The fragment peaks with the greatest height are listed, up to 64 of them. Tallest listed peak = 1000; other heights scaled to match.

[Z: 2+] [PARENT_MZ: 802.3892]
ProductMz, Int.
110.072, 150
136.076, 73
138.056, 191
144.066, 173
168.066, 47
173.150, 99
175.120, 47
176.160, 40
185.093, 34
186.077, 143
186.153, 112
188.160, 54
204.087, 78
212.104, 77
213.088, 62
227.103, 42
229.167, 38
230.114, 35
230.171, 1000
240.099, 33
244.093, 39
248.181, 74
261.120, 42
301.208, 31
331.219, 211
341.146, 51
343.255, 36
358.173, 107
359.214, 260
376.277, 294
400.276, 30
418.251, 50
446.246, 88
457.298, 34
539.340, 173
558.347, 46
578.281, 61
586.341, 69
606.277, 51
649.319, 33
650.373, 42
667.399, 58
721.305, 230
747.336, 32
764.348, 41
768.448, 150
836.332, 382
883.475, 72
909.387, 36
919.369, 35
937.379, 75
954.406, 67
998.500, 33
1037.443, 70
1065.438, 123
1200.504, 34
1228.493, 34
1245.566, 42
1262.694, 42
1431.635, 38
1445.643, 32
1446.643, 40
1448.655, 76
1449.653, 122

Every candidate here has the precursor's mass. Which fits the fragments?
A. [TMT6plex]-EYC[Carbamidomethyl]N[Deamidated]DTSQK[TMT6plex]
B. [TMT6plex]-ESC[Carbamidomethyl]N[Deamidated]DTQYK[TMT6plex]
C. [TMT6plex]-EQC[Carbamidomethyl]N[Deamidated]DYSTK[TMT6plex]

[TMT6plex]-ESC[Carbamidomethyl]N[Deamidated]DTQYK[TMT6plex], labeled B.

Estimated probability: 0.99
Marked peaks: 230.171: tag ion | 836.332: b5 | 376.277: y1 | 359.214: b1 | 721.305: b4 | 331.219: a1 | 539.340: y2 | 768.448: y4 | 1065.438: b7 | 446.246: b2 | 212.104: TQ-H2O internal | 937.379: b6 | 136.076: imm(Y) | 883.475: y5 | 1037.443: a7 | 578.281: a3 | 667.399: y3 | 606.277: b3 | 418.251: a2 | 650.373: y3-NH3 | 1245.566: y8 | 909.387: a6 | 919.369: b6-H2O | 230.114: TQ internal | 1200.504: a8 | 1228.493: b8 | 998.500: y6